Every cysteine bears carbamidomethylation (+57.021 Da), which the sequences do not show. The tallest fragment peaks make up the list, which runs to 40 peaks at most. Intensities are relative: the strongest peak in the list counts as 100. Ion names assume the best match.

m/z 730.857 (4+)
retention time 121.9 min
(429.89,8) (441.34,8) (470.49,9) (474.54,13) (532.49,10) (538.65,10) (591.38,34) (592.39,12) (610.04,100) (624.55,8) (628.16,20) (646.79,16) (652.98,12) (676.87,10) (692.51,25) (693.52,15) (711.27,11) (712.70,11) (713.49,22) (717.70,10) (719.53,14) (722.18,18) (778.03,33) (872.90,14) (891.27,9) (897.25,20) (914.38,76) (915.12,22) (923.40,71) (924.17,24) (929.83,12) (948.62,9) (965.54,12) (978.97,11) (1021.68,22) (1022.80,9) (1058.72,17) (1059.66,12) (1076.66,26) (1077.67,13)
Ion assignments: 591.38: y5 | 692.51: y6 | 965.54: y9 | 923.40: y17^2 | 1076.66: b11 | 872.90: b17^2 | 1058.72: b11-H2O | 719.53: a8 | 592.39: y5 isotope | 693.52: y6 isotope | 1059.66: b11-H2O isotope | 1077.67: b11 isotope
Putative peptide: TISATATTEAEPEVDNLLVSDATPDGFR - 90%
Explained intensity: 33%
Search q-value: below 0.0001
Species: Homo sapiens
Precursor neutral mass: 2919.399 Da
Order not fixed by the main ion series: T1-E11, P12-L17, L18-V19, S20-A22, P24-R28

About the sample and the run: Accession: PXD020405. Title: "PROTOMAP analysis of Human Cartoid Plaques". Organism(s): Homo sapiens. Sample details: material: carotid atherosclerotic plaque tissue; clinical group: carotid atherosclerosis; method: SDS-PAGE in-gel tryptic digest, label-free LC-MS/MS; fraction: gel band 2. Digest: trypsin. Ions fragmented via CID. The fragment scans are low resolution (about ±0.5 m/z).